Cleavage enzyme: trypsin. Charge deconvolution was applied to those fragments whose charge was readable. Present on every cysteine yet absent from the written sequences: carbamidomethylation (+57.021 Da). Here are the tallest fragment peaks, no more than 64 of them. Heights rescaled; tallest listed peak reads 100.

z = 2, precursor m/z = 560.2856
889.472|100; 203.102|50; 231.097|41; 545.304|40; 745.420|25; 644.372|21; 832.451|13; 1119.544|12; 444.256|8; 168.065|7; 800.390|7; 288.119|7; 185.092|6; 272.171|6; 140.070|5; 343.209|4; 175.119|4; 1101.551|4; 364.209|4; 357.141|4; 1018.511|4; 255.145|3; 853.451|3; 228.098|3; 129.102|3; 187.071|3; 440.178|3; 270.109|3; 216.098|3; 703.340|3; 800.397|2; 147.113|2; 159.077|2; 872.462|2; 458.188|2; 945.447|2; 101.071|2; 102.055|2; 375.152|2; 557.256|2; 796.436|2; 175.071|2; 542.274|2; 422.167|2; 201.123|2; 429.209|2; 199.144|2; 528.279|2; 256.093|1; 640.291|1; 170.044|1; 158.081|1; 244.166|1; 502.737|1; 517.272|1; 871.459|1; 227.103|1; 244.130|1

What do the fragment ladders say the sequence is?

The precursor ion (m/z 560.2856, charge 2+) has a neutral mass of 1118.557 Da.

y ladder, starting at 19.018 for water plus a proton, read from the C-terminus:
y1 175.119: +156.101 = R
y2 272.171: +97.052 = P
y3 343.209: +71.038 = A
y4 444.256: +101.047 = T
y5 545.304: +101.048 = T
y6 644.372: +99.068 = V
y7 745.420: +101.048 = T
y8 832.451: +87.031 = S
y9 889.472: +57.021 = G
y10 1018.511: +129.039 = E
End of the y ladder to MH+: 101.05 = T

The b-ion series, read from the N-terminus, with a start of 1.007 (one proton):
b2 231.097: +230.090 = a gap that could be E + T, or M + V
b3 288.119: +57.022 = G
b4 375.152: +87.033 = S
b? 945.447: +570.295 = an unresolved gap
Step from the final b ion to the whole peptide (MH+ - H2O): 156.11 = R

The peptide TEGSTVTTAPR is the match, with a theoretical mass of 1118.557 Da.

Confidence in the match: 99%
Peak identities: imm E 102.055, internal EG-CO 159.077, y1 175.119, internal EG 187.071, internal TV 201.123, a2 203.102, b2 231.097, y2-NH3 255.145, b3-H2O 270.109, y2 272.171, b3 288.119, y3 343.209, b4-H2O 357.141, y7-H2O^2 364.209, b4 375.152, y4 444.256, b5-H2O 458.188, y5-NH3 528.279, y5 545.304, b6-H2O 557.256, y6 644.372, y7 745.420, y8 832.451, y9-H2O 871.459, y9 889.472, b10 945.447, y10 1018.511